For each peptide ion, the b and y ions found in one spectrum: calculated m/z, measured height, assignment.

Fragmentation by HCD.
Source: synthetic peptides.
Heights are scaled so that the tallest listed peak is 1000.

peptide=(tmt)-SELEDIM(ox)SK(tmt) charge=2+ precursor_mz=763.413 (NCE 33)
803.398 | 1000 b5
446.245 | 370 b2
688.371 | 300 b4
916.482 | 250 b6
463.308 | 240 y2
376.276 | 200 y1
559.329 | 200 b3
723.427 | 190 y4
317.202 | 150 b1
610.343 | 90 y3
838.454 | 90 y5
967.497 | 50 y6
1080.581 | 50 y7
1209.623 | 40 y8
1063.518 | 30 b7
1150.550 | 10 b8

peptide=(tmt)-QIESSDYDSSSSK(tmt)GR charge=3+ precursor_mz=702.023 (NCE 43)
358.229 | 1000 b1
175.119 | 340 y1
471.313 | 340 b2
600.355 | 340 b3
889.446 | 310 b6
469.267 | 220 y7^2
937.526 | 170 y7
687.387 | 110 b4
232.140 | 100 y2
608.312 | 60 y9^2
1215.617 | 60 y9
774.419 | 50 b5
1052.553 | 50 y8
382.235 | 40 y5^2
850.494 | 40 y6
1167.537 | 40 b8
425.751 | 30 y6^2
676.430 | 30 y4
295.203 | 20 y3^2
338.719 | 20 y4^2
526.780 | 20 y8^2
1504.708 | 20 y12

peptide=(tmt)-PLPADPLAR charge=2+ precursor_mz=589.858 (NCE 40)
456.293 | 1000 y4
723.424 | 270 b5
440.307 | 200 b2
175.119 | 190 y1
739.410 | 40 y7
608.397 | 30 b4
246.156 | 20 y2
327.223 | 20 b1

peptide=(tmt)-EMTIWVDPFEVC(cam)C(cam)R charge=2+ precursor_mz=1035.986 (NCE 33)
967.412 | 1000 y7
1104.560 | 470 b7
704.385 | 260 b4
591.301 | 200 b3
359.213 | 130 b1
890.464 | 130 b5
490.253 | 110 b2
989.533 | 90 b6
594.249 | 80 y4
1367.587 | 80 y10
1082.439 | 70 y8
1181.508 | 50 y9
175.119 | 30 y1
495.180 | 30 y3
1480.671 | 20 y11
335.150 | 10 y2
1477.724 | 10 b10
1581.719 | 10 y12
1712.759 | 10 y13

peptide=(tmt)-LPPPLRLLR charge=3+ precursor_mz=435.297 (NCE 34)
343.254 | 1000 b1
481.319 | 910 y8^2
175.119 | 330 y1
432.793 | 230 y7^2
384.266 | 110 y6^2
401.287 | 110 y3
440.307 | 90 b2
452.303 | 90 b6^2
864.578 | 80 y7
767.525 | 70 y6
565.387 | 50 b8^2
961.631 | 50 y8
288.203 | 40 y2
508.845 | 40 b7^2
279.198 | 20 y4^2
335.740 | 10 y5^2
557.388 | 10 y4
670.472 | 10 y5
747.497 | 10 b5

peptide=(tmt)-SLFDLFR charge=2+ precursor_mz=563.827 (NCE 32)
692.382 | 1000 b4
435.271 | 780 y3
175.119 | 340 y1
805.466 | 330 b5
952.534 | 140 b6
317.202 | 80 b1
430.286 | 70 b2
577.355 | 60 b3
697.367 | 50 y5
810.451 | 50 y6
322.187 | 20 y2
550.298 | 20 y4

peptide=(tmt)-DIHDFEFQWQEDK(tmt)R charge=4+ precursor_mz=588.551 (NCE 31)
355.687 | 1000 b4^2
683.359 | 651 y8^2
821.415 | 558 y10^2
878.928 | 558 y11^2
747.881 | 512 y9^2
458.281 | 395 b2
493.743 | 395 b6^2
345.197 | 372 b1
266.692 | 349 y2^2
298.174 | 349 b3^2
545.796 | 256 y6^2
609.825 | 209 y7^2
429.221 | 186 b5^2
532.377 | 116 y2
631.974 | 116 y12^3
669.669 | 116 y13^3
595.340 | 93 b3
631.306 | 93 b8^2
710.367 | 93 b4
175.119 | 70 y1
452.756 | 70 y5^2
324.206 | 47 y3^2
567.277 | 47 b7^2
910.410 | 47 b12^2
986.478 | 47 b6

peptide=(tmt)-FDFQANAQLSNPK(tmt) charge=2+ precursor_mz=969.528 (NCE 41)
473.328 | 1000 y2
492.266 | 770 b2
767.393 | 300 b4
376.276 | 240 y1
639.334 | 220 b3
952.473 | 170 b6
838.430 | 160 b5
377.239 | 150 b1
674.403 | 130 y4
1023.510 | 110 b7
1151.568 | 100 b8
587.371 | 80 y3
787.488 | 60 y5
915.546 | 20 y6
986.583 | 20 y7
1100.626 | 20 y8
1264.652 | 20 b9
1351.684 | 10 b10

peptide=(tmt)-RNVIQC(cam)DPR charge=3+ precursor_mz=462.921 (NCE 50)
175.119 | 1000 y1
272.172 | 800 y2
250.661 | 250 b2^2
193.639 | 140 b1^2
300.195 | 70 b3^2
500.314 | 70 b2
599.383 | 60 b3
386.271 | 50 b1
356.737 | 30 b4^2
712.467 | 30 b4
420.766 | 20 b5^2